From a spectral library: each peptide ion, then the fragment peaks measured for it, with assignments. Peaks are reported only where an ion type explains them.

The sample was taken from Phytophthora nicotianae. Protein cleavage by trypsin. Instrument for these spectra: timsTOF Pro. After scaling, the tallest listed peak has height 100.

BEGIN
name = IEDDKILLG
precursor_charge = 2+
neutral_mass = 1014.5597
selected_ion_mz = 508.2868
Product m/z,rel_int,label
243.14,3,b2
302.21,4,y3
359.15,5,DDK internal
451.74,2,y8(2+)
461.77,2,b8-H2O(2+)
472.24,20,DDKI internal
488.20,8,EDDK internal
583.28,20,b5-H2O
601.28,38,b5
658.42,12,y6
686.37,6,a6
696.36,20,b6-H2O
714.37,66,b6
773.44,91,y7
799.46,30,a7
809.44,9,b7-H2O
827.45,100,b7
884.48,16,y8-H2O
902.48,80,y8
END
Reliability: probable

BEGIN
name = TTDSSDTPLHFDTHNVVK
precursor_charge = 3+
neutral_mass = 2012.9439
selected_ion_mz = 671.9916
Product m/z,rel_int,label
300.12,1,b3-H2O
318.13,2,b3
405.13,2,DSSD internal
638.31,2,y17(3+)
697.40,6,y6
708.27,2,b7
796.39,2,y14-H2O(2+)
812.43,2,y7
848.92,16,y15(2+)
876.39,1,b16-NH3(2+)
1096.56,4,y9
1306.71,14,y11
1407.72,9,y12
1522.77,8,y13
1609.80,25,y14
1793.85,12,y16-H2O
1811.86,100,y16
1912.92,17,y17
2013.96,52,prec
END
Reliability: secure

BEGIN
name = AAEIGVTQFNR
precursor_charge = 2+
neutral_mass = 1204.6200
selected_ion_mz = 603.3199
Product m/z,rel_int,label
272.12,7,b3
436.23,3,y3
442.23,1,b5
513.30,1,a6
541.30,4,b6
564.29,11,y4
594.81,8,prec-NH3(2+)
642.35,3,b7
665.34,45,y5
764.41,23,y6
770.41,3,b8
803.42,2,y7-H2O
804.41,7,y7-NH3
821.43,100,y7
917.47,5,b9
934.52,36,y8
1063.55,6,y9
END
Reliability: secure

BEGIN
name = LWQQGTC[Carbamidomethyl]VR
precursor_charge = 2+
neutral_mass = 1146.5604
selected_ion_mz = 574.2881
Product m/z,rel_int,label
272.18,2,a2
300.18,12,b2
315.15,7,WQ internal
428.23,11,b3
434.22,3,y3
535.27,4,y4
592.29,33,y5
703.32,4,y6-NH3
720.35,58,y6
830.40,7,y7-H2O
831.38,13,y7-NH3
848.41,100,y7
1017.47,9,y8-NH3
1034.47,23,y8
END
Reliability: secure